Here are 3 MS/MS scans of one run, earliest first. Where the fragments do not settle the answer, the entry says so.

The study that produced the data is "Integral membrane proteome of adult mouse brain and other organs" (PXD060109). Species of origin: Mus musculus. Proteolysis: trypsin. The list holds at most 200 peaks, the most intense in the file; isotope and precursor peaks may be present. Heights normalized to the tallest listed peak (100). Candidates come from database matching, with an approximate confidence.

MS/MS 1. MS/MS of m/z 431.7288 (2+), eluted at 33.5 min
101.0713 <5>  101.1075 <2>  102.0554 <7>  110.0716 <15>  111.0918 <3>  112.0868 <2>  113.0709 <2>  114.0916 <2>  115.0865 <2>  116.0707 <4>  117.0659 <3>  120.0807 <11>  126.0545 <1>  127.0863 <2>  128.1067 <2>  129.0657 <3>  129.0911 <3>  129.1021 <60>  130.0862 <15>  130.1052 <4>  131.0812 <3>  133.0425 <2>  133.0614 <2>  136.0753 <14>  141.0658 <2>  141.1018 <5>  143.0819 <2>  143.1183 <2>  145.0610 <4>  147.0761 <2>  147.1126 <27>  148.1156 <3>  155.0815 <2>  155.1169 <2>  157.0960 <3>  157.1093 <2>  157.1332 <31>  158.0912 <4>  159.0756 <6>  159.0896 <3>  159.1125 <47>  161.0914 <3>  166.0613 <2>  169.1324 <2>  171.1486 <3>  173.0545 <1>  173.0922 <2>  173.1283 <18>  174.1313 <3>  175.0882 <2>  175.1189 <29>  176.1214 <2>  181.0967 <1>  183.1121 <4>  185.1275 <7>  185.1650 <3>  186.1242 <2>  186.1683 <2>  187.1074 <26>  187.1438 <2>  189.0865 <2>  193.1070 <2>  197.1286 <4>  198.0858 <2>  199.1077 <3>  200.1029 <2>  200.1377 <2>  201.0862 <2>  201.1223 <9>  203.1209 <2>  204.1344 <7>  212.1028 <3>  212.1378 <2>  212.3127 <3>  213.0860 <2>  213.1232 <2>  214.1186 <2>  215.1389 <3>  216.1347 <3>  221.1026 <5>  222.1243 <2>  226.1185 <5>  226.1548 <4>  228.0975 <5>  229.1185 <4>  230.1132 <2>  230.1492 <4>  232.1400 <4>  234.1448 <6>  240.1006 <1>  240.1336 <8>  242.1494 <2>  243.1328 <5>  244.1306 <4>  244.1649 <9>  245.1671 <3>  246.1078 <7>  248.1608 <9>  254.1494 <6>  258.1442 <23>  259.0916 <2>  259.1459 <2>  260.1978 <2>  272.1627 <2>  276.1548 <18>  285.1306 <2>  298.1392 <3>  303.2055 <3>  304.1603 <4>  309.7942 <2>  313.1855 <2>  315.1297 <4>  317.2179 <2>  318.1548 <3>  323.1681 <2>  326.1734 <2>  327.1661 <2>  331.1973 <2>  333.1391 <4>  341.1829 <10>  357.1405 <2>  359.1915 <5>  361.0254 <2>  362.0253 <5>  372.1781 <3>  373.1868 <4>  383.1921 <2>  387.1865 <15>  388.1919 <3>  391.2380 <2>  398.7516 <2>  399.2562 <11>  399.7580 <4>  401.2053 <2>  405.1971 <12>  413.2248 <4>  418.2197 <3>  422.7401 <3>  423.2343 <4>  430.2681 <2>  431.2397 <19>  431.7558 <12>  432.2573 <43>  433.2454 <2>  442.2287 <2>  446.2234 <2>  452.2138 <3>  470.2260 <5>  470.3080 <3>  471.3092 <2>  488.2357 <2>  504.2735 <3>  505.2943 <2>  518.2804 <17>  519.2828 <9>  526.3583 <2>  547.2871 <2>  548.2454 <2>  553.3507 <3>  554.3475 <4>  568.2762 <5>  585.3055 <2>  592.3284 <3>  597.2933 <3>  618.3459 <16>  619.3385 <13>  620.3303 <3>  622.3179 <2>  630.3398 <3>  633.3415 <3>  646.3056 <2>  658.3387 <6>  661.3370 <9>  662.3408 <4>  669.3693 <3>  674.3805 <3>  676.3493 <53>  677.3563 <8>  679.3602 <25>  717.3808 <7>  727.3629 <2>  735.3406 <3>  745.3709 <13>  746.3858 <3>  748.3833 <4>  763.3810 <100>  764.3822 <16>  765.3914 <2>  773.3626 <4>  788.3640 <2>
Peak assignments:
immonium K 101.1075
immonium E 102.0554
internal-SG-CO 117.0659
y1-H2O 129.1021
y1-NH3 130.0862
y1-H2O M+1 130.1052
internal-GT-CO 131.0812
internal-GT-H2O 141.0658
internal-SG 145.0610
y1 147.1126
y1 M+1 148.1156
internal-GT 159.0756
a2 159.1125
b2 187.1074
internal-TL-CO 187.1438
internal-TL-H2O 197.1286
internal-TL 215.1389
a3 216.1347
b3-H2O 226.1185
internal-SGT-H2O 228.0975
internal-LE 243.1328
b3 244.1306
internal-SGT 246.1078
y2-H2O 258.1442
internal-ET[Formyl] 259.0916
y2-H2O M+1 259.1459
y2 276.1548
b4-H2O 327.1661
internal-SGTL 359.1915
internal-LET[Formyl] 372.1781
y7-H2O++ 373.1868
y3-H2O 387.1865
y3-H2O M+1 388.1919
internal-GTLE 401.2053
y3 405.1971
y4 518.2804
y4 M+1 519.2828
y6-H2O 658.3387
y6 676.3493
y6 M+1 677.3563
y7-H2O 745.3709
y7 763.3810
y7 M+1 764.3822
y7 M+2 765.3914
Peptide candidates:
* VSGTLET[Formyl]K (90%)
Protein: Non-selective voltage-gated ion channel VDAC2 (Vdac2, Q60930); Residues: 66-73

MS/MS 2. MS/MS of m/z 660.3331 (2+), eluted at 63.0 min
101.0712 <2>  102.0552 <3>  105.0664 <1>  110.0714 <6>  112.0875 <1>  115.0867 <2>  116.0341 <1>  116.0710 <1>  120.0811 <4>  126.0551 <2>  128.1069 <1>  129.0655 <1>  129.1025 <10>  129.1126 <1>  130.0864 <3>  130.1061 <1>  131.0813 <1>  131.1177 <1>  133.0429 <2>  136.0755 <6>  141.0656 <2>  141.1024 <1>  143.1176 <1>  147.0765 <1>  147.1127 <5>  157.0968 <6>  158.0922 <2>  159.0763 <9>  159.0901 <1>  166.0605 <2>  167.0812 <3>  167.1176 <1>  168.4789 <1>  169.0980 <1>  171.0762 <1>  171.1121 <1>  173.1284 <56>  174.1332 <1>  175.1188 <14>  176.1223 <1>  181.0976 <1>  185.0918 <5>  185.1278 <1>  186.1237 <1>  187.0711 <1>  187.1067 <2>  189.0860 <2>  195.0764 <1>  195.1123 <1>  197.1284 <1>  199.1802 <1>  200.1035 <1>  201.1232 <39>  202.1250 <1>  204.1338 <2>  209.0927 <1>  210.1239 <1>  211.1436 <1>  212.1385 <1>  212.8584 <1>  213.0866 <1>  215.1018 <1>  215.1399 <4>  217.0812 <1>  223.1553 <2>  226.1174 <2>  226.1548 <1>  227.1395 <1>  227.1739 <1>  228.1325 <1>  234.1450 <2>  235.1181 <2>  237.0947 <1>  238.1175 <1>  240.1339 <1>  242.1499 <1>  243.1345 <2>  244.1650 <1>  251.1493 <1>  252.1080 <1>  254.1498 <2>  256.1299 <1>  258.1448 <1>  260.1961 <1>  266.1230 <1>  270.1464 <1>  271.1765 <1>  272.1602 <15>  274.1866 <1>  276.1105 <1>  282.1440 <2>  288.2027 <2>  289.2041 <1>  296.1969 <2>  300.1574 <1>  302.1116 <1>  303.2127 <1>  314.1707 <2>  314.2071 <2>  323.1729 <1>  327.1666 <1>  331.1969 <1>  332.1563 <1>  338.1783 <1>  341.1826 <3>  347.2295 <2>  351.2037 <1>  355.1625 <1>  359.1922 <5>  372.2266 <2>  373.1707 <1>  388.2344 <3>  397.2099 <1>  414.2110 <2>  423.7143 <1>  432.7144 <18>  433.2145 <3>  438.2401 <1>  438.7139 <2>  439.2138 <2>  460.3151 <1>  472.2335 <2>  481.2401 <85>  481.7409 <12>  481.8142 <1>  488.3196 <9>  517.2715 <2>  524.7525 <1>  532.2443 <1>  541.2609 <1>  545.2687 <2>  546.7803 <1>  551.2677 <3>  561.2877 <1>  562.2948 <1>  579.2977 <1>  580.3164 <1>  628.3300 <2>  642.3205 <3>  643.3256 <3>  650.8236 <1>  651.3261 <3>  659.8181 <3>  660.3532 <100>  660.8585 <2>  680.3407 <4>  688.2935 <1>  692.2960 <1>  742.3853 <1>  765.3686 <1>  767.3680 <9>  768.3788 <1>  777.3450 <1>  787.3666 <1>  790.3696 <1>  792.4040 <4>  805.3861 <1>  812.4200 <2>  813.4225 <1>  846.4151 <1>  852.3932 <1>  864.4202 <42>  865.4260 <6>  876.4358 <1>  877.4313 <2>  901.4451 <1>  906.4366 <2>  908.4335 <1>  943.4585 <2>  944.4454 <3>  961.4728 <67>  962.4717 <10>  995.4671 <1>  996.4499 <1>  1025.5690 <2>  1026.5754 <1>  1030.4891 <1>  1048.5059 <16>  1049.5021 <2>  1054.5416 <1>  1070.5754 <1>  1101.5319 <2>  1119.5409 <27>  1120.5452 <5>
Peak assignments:
immonium E 102.0552
immonium R-NH3 112.0875
immonium R 129.1126
internal-AS-CO 131.0813
immonium Y 136.0755
internal-AS-H2O 141.0656
internal-SP-CO 157.0968
y1-NH3 158.0922
internal-AS 159.0763
internal-SP-H2O 167.0812
internal-PP-CO 167.1176
a2 173.1284
a2 M+1 174.1332
y1 175.1188
y1 M+1 176.1223
internal-SP 185.0918
internal-IA 185.1278
internal-PP 195.1123
b2 201.1232
b2 M+1 202.1250
internal-ASP-H2O 238.1175
a3 244.1650
b3-H2O 254.1498
internal-ASP 256.1299
b3 272.1602
y2 274.1866
internal-SPP 282.1440
a4 331.1969
b4-H2O 341.1826
b4 359.1922
y3 388.2344
y7++ 432.7144
y7++ M+1 433.2145
y8-H2O++ 472.2335
y8++ 481.2401
y8++ M+1 481.7409
y4 517.2715
y9++ 524.7525
y10-H2O++ 551.2677
prec-H2O++ 651.3261
y5 680.3407
internal-PPSYEN 688.2935
y6 767.3680
y7-H2O 846.4151
y7 864.4202
y7 M+1 865.4260
y8-H2O 943.4585
y8-NH3 944.4454
y8 961.4728
y8 M+1 962.4717
y9-H2O 1030.4891
y9 1048.5059
y9 M+1 1049.5021
y10-H2O 1101.5319
y10 1119.5409
y10 M+1 1120.5452
Peptide candidates:
* SIASPPSYENVR (99%)
Protein: Rho-related GTP-binding protein RhoG (Rhog, P84096); Residues: 83-94; Peptide ends: one end was not made by the enzyme

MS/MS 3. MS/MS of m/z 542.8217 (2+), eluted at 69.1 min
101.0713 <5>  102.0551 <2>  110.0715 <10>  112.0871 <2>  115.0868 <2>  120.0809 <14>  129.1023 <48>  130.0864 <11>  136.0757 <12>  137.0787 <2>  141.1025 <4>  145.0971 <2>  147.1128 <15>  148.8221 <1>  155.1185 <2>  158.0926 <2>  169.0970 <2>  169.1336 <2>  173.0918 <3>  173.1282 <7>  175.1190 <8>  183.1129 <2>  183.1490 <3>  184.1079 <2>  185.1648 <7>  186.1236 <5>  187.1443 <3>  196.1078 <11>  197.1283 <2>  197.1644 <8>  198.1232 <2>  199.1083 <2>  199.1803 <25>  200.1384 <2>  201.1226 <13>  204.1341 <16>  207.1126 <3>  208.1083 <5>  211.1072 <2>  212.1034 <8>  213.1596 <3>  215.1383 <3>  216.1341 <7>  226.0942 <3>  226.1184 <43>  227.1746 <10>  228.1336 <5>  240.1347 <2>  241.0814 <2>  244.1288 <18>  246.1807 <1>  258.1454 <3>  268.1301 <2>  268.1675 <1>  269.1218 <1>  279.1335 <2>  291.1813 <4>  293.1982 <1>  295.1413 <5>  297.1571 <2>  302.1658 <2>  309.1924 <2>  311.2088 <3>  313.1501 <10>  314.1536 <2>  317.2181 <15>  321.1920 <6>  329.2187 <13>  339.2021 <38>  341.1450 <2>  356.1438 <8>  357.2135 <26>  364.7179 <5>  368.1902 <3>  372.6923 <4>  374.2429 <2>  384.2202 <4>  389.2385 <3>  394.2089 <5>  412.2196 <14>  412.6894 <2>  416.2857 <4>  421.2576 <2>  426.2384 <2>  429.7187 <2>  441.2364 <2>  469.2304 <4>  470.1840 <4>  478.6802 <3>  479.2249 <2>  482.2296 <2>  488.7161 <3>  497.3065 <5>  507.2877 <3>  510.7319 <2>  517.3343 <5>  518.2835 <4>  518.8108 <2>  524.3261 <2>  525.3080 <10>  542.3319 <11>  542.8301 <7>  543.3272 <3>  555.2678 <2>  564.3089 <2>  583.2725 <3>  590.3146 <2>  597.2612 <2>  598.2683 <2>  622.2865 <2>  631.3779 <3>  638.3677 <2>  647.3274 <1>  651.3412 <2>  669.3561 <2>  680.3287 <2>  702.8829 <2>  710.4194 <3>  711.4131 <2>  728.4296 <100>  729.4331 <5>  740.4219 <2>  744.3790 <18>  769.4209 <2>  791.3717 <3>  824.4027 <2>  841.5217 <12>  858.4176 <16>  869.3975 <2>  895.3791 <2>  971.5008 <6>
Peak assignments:
y1-H2O 129.1023
y1-NH3 130.0864
y1 147.1128
internal-TV-CO 173.1282
internal-TV-H2O 183.1129
internal-PN-CO 184.1079
internal-VL-CO 185.1648
y2-H2O 186.1236
internal-TV 201.1226
y2 204.1341
internal-PN 212.1034
internal-VL 213.1596
a2 216.1341
b2-H2O 226.1184
b2 244.1288
internal-PNT-H2O 295.1413
internal-PNT 313.1501
internal-PNT M+1 314.1536
y3 317.2181
a3 329.2187
b3-H2O 339.2021
b3 357.2135
y7++ 364.7179
internal-PNTV 412.2196
y4 416.2857
y8++ 421.2576
y5 517.3343
y6 631.3779
b6-H2O 651.3412
b6 669.3561
y7-H2O 710.4194
y7 728.4296
y7 M+1 729.4331
y8 841.5217
Peptide candidates:
* [Formyl]-SKLPNTVLGK (80%)
* S[Formyl]KLPNTVLGK (5%)
Protein: EH domain-containing protein 1 (Ehd1, Q9WVK4); Residues: 474-483